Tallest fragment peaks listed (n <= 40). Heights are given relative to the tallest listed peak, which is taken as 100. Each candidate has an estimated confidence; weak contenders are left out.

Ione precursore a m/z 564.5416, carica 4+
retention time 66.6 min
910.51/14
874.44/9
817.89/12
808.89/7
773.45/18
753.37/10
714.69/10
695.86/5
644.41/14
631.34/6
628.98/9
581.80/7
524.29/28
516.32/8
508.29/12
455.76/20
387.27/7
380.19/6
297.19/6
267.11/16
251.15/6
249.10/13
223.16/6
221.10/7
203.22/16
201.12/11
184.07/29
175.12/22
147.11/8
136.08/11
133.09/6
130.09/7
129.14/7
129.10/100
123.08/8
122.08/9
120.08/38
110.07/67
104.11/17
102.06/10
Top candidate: LKEHLEDEVDHHEKEIVR (99%)
Modified residues: none
Formula: C97H155N29O33
Calculated monoisotopic mass: 2254.1342 Da
Mass error: +1.4 ppm
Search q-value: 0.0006
Observed mass: 2254.137 Da
Fragment ions:
910.51/14 [y7]
874.44/9 [y14++]
817.89/12 [y13++]
808.89/7 [y13-H2O++]
773.45/18 [y6]
753.37/10 [y12++]
714.69/10 [y17+++]
695.86/5 [y11++]
644.41/14 [y5]
631.34/6 [y10++]
628.98/9 [y15+++]
581.80/7 [y9++]
524.29/28 [y8++]
516.32/8 [y4]
508.29/12 [b4]
455.76/20 [y7++]
387.27/7 [y3]
380.19/6 [internal EHL]
297.19/6 [?]
267.11/16 [internal EH]
251.15/6 [internal HL]
249.10/13 [internal EH-H2O]
223.16/6 [internal HL-CO]
221.10/7 [?]
203.22/16 [?]
201.12/11 [?]
184.07/29 [?]
175.12/22 [y1]
147.11/8 [?]
136.08/11 [?]
133.09/6 [?]
130.09/7 [?]
129.14/7 [?]
129.10/100 [?]
123.08/8 [?]
122.08/9 [?]
120.08/38 [?]
110.07/67 [immonium H]
104.11/17 [?]
102.06/10 [immonium E]

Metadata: Sampled organism(s): Macrostomum lignano. Sample details: strain: DV1. The digest was prepared with trypsin. The peptide ions were fragmented by HCD; the mass spectrometer was Q Exactive.